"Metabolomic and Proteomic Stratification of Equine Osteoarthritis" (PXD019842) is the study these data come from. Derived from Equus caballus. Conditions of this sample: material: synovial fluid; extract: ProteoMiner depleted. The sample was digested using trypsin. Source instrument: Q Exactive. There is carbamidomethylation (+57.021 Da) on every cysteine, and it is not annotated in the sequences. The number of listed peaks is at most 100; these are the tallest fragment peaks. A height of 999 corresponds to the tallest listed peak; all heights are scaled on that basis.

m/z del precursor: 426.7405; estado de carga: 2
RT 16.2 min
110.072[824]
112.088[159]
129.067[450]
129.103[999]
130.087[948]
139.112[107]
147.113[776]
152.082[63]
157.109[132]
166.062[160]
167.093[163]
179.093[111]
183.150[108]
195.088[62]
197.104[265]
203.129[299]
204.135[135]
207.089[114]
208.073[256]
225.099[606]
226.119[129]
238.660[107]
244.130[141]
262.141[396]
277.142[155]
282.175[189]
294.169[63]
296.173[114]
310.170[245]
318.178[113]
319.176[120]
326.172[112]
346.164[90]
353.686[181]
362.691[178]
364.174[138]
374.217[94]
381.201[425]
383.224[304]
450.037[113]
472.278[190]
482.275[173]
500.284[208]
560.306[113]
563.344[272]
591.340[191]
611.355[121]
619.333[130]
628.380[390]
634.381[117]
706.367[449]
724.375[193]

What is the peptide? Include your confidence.
SHRPLDK (98%)

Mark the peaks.
Imm-H = 110.072; Imm-R-NH3 = 112.088; y1-H2O = 129.103; y1-NH3 = 130.087; y1 = 147.113; a2 = 197.104; b2-H2O = 207.089; b2 = 225.099; y2-H2O = 244.130; y2 = 262.141; internal HR = 294.169; b5++ = 296.173; internal PLD = 326.172; b6++ = 353.686; b3-NH3 = 364.174; y6-H2O++ = 374.217; b3 = 381.201; y6++ = 383.224; y4 = 472.278; internal RPLD = 482.275; a5 = 563.344; b5 = 591.340; y5-NH3 = 611.355; y5 = 628.380; b6 = 706.367

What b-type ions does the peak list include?
b2, b3, b5 and b6.

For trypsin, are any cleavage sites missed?
No site was missed.